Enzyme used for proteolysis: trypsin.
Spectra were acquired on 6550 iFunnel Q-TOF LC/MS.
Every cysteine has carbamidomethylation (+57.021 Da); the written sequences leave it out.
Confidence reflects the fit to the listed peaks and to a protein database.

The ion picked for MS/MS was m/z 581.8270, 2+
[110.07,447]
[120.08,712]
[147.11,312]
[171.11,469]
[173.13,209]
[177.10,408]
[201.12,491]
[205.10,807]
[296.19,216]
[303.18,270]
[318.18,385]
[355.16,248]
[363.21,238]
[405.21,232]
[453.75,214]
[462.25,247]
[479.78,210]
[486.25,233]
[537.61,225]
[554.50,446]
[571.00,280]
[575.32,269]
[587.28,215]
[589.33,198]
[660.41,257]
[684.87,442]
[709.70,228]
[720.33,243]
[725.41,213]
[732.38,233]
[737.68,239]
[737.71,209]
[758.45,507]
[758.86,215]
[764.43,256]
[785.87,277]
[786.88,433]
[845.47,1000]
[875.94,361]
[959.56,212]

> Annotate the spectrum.
120.08 F immonium, 147.11 y1, 177.10 a2, 205.10 b2, 318.18 b3, 405.21 b4, 479.78 y9²⁺, 575.32 b6, 758.45 y7, 845.47 y8

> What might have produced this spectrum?
GFLSGLLDNVK
Estimated confidence: 99%
Competing matches: none

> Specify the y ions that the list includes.
y1, y7, y8 and y9.

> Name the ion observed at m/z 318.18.
The ion at m/z 318.18 is b3, corresponding to the first 3 residues (GFL), charge 1+.

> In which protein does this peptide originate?
Mitochondrial import inner membrane translocase subunit TIM44 (TIMM44, O43615), residues 58 to 68.